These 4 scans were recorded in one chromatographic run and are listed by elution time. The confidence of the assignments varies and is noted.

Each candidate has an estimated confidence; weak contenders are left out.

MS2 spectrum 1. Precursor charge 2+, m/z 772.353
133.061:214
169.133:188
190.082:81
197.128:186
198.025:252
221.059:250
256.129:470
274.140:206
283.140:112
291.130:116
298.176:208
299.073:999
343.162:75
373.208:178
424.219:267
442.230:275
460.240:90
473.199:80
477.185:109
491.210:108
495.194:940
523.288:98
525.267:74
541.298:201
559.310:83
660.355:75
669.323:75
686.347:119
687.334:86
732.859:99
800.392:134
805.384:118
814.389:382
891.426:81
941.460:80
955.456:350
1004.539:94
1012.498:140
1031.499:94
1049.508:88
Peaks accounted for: no assignments
Putative peptide: unassigned

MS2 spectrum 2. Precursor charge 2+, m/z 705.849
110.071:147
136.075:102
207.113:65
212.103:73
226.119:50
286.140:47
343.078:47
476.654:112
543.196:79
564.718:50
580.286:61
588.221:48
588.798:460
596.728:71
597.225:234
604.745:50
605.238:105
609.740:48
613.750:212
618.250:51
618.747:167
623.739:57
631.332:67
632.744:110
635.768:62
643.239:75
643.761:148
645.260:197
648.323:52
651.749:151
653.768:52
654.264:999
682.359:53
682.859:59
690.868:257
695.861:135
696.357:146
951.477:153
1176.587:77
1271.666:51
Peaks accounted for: 951.477 (y9); 1176.587 (y11); 588.798 (y11^2+); 580.286 (y11-17^2+); 207.113 (a2)
Putative peptide: SFPQGFDTVVGEK
Confidence: 0.60
Other possibilities: another sequence or form (0.40)

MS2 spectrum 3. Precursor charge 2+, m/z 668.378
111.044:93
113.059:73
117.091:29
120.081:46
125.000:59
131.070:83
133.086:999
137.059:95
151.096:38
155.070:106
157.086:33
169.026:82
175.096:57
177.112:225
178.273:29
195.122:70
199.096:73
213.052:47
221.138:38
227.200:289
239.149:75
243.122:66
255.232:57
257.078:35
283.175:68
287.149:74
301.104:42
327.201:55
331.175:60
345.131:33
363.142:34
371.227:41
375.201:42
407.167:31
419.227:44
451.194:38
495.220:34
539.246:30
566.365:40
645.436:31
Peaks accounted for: no assignments
Putative peptide: none found

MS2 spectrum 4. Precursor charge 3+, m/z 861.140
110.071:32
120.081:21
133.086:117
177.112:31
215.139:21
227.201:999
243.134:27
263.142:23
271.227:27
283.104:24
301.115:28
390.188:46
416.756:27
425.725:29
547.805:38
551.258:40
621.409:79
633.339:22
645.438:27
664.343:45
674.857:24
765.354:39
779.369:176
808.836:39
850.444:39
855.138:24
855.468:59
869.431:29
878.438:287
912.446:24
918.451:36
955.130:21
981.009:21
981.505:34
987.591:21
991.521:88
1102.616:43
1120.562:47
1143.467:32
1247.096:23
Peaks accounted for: no assignments
Putative peptide: no peptide assigned

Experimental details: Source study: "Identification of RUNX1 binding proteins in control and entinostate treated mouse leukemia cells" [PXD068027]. The sample under study is from Mus musculus. Nuclear lysate anti-RUNX1 immunoprecipitation; chloroform/methanol cleanup, DTT/iodoacetamide, trypsin digestion, C18 cleanup; nano-LC C18 50 cm, 155 min gradient. Sample details: strain: CM+ leukemia cells (Cbfb+/56M, Mx1-Cre+), mixed C57BL/6;129S background; material: leukemia cells, nuclear lysate; health: acute myeloid leukemia; treatment: vehicle (DMSO); time: 24 h; extract: anti-RUNX1 immunoprecipitation. Proteins were cut into peptides with trypsin. Acquisition details: instrument Orbitrap Fusion Lumos, fragmentation HCD.